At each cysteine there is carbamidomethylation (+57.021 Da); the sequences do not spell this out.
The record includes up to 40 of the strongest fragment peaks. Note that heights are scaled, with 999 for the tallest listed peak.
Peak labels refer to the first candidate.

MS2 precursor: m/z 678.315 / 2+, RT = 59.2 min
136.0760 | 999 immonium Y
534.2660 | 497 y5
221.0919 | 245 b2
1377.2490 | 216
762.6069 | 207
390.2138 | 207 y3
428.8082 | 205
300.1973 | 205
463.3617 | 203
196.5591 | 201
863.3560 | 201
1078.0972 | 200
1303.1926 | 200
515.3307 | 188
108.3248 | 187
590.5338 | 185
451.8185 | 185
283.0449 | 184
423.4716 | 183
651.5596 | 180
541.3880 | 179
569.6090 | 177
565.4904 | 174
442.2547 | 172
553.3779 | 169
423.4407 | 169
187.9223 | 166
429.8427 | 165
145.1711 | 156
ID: YGGSETNLGSWGK
Estimated confidence: high
PTMs: none
Formula: C59H86N16O21
Share of listed intensity explained: 29%
Backbone bonds with an ion: 3 of 12
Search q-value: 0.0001
Species: Sparus aurata
Observed mass: 1354.615 Da
Order not fixed by the main ion series: Y1-G2, G3-L8, G9-S10, W11-K13

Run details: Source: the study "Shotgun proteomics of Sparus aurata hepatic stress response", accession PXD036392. Source organism: Sparus aurata. The sample: material: liver; trial: overcrowding; time: 54 days. Digestion enzyme: trypsin. MS instrument: Q Exactive.